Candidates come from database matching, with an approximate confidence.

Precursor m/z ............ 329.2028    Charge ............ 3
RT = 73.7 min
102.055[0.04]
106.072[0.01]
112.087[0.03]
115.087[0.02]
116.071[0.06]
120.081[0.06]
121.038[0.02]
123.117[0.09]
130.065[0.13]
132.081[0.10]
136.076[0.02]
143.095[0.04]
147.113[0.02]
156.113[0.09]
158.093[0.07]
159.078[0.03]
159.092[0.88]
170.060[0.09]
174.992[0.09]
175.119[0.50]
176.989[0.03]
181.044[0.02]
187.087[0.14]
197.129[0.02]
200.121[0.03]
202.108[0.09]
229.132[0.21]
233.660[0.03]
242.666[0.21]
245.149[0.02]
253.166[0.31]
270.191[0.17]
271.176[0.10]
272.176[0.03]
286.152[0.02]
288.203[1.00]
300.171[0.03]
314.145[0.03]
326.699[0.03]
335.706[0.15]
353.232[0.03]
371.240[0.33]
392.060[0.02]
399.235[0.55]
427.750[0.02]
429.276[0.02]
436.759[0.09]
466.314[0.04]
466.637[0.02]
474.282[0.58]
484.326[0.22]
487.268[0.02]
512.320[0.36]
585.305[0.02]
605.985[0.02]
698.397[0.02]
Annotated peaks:
175.119 → y_1
288.203 → y_2
474.282 → y_3
436.759 → y_6^2+
270.191 → b_2
399.235 → b_3
200.121 → b_3^2+
512.320 → b_4
698.397 → b_5
158.093 → y_1-17
271.176 → y_2-17
229.132 → y_3-17^2+
427.750 → y_6-18^2+
253.166 → b_2-17
371.240 → a_3
484.326 → a_4
272.176 → LW-28 internal
286.152 → RE internal
300.171 → LW internal
102.055 → E immonium
112.087 → R-17 immonium
159.092 → W immonium
Peptide: LRELWLR
ID confidence: 0.98
Precursor mass error: -0.3 ppm
Intensity explained: 75%
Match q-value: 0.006
Precursor neutral mass: 984.587 Da

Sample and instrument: Species: Macaca mulatta. Conditions of this sample: material: cerebrospinal fluid. The proteins had been digested by trypsin. Peptides were fragmented with HCD and the spectra were recorded on Q Exactive.